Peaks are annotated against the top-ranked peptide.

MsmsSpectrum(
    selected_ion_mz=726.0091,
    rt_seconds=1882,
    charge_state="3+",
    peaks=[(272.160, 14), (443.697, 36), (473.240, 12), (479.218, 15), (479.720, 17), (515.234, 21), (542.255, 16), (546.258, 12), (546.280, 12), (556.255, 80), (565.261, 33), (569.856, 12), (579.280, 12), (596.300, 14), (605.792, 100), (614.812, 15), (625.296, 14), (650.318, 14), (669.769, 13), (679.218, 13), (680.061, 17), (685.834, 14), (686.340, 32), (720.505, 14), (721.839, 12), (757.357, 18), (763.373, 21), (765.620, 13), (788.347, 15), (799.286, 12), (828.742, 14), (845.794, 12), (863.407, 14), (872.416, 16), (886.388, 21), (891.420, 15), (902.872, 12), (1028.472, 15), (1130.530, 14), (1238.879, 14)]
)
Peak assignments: 272.160 is int(ATV), 443.697 is b8(2+), 479.218 is b9(2+), 479.720 is b9(2+) 13C, 556.255 is b11-H2O(2+), 565.261 is b11(2+), 605.792 is b12-H2O(2+), 650.318 is b13(2+), 685.834 is b14(2+), 757.357 is b7, 763.373 is b16-NH3(2+), 788.347 is y9-H2O, 863.407 is b18-NH3(2+), 886.388 is b8, 891.420 is b19-H2O(2+), 1028.472 is b10, 1130.530 is y13-H2O
Potential peptides:
1. [Acetyl]-SAEREAAEAATVAAATEAGAETG, 90%
Mods: acetylation on the N-terminus
Molecular formula: C87H142N26O39
Precursor error: +5.8 ppm
Share of listed intensity explained: 58%
Cleavages seen: 7 of 22
Species: Mus musculus
Observed mass: 2175.005 Da
Order not fixed by the main ion series: S1-A7, V12-A13, A15-G23

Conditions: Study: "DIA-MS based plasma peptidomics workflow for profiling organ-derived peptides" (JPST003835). Organism(s): Mus musculus. The sample: material: pancreas; extract: endogenous peptide extract. No digest: the peptides were measured without adding a protease. MS/MS acquired on timsTOF HT.